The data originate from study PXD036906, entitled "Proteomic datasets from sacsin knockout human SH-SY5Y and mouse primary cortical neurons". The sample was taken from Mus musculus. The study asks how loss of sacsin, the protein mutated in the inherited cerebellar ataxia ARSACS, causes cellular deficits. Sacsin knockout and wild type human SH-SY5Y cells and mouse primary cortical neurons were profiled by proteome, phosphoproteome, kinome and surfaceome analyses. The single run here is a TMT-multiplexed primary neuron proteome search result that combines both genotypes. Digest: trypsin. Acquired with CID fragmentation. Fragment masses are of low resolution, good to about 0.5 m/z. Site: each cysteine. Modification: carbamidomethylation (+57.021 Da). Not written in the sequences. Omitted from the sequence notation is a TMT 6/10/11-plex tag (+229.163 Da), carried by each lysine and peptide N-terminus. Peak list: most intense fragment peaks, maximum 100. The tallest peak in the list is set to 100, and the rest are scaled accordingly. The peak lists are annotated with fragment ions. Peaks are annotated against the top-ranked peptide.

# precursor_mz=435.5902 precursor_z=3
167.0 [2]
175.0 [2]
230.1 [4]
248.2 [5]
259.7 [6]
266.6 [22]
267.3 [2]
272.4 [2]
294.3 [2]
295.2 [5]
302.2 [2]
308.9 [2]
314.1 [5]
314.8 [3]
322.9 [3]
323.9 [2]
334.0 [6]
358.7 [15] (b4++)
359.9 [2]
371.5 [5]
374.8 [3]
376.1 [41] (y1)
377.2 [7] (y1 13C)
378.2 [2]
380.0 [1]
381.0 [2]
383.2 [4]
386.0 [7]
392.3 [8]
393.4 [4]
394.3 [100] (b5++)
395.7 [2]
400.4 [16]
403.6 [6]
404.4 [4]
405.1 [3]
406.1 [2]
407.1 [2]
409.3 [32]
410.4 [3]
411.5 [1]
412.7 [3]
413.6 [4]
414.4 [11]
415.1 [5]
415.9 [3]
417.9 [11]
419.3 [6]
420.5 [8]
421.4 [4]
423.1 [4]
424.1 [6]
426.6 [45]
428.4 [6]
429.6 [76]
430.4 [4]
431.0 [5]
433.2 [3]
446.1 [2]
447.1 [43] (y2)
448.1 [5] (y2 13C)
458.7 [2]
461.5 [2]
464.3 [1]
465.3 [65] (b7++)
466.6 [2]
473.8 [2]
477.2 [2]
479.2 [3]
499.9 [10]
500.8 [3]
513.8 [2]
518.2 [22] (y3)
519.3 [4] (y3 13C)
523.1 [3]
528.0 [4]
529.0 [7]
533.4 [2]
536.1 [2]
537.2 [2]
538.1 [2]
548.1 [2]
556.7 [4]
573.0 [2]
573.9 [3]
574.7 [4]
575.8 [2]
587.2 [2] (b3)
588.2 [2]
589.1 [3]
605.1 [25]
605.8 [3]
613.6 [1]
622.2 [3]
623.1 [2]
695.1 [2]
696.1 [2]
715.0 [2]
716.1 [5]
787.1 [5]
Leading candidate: TQQEAAAK
Confidence: almost certain, 99%
Calculated monoisotopic mass: 1303.7502 Da; Matched intensity: 37%; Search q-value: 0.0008; Protein: Protein ERGIC-53 (Lman1, Q9D0F3); Protein's organism: Mus musculus; Stretches of unproven order: T1-Q3